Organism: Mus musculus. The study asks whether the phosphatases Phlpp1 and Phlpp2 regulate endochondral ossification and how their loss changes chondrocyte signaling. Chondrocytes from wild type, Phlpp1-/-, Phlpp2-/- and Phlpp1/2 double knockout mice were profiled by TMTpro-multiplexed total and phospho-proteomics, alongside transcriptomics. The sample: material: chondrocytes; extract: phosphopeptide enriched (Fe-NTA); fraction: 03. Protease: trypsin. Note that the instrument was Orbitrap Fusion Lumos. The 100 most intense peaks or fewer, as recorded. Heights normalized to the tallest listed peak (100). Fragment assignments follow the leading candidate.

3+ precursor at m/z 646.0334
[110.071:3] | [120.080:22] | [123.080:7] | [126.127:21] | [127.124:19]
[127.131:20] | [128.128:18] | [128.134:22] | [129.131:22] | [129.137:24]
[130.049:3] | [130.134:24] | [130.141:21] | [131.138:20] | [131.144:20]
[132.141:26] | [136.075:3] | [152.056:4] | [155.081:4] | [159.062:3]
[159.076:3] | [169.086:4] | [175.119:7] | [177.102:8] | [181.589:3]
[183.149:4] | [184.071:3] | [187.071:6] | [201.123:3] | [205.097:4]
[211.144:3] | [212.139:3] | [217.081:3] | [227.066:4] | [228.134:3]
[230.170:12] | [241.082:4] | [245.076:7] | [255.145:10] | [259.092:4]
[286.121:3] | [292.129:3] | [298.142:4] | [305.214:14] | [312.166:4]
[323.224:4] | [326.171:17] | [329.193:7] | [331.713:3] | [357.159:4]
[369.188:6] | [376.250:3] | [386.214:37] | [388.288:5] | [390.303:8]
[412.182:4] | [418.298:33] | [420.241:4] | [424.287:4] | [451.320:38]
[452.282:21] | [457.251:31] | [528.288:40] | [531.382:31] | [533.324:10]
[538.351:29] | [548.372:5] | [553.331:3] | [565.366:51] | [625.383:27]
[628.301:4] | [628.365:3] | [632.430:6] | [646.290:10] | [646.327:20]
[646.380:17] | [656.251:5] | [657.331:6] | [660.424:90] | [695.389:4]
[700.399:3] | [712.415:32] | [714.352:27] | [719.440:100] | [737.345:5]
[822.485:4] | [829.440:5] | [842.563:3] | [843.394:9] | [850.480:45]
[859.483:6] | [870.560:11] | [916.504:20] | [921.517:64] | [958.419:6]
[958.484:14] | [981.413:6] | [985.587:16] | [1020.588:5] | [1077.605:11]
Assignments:
mz,ion
120.080,immonium F
126.127,reporter
127.124,reporter
127.131,reporter
128.128,reporter
128.134,reporter
129.131,reporter
129.137,reporter
130.134,reporter
130.141,reporter
131.138,reporter
131.144,reporter
132.141,reporter
155.081,int PG
177.102,int GF-CO
183.149,int LP-CO
205.097,int GF
211.144,int LP
228.134,int AVG
286.121,int PGM
292.129,int GFS
305.214,whole tag
357.159,int PGMA
424.287,a1
451.320,y1
452.282,b1
538.351,y2
565.366,b2
625.383,y3
695.389,y4-NH3
712.415,y4
719.440,b4
822.485,a5
850.480,b5
859.483,y5
916.504,y6
921.517,b6
1020.588,b7
1077.605,b8
Sequence: [+304.2071]-FLPGMAVGFSSSK[+304.2071] [0.99]
Mods: a TMTpro tag on the N-terminus and a TMTpro tag on K13
Matched intensity: 56%
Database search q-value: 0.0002
Protein match: Spermidine synthase (Srm, Q64674)
Neutral mass: 1935.078 Da
Residues whose order the peaks leave open: P3-G4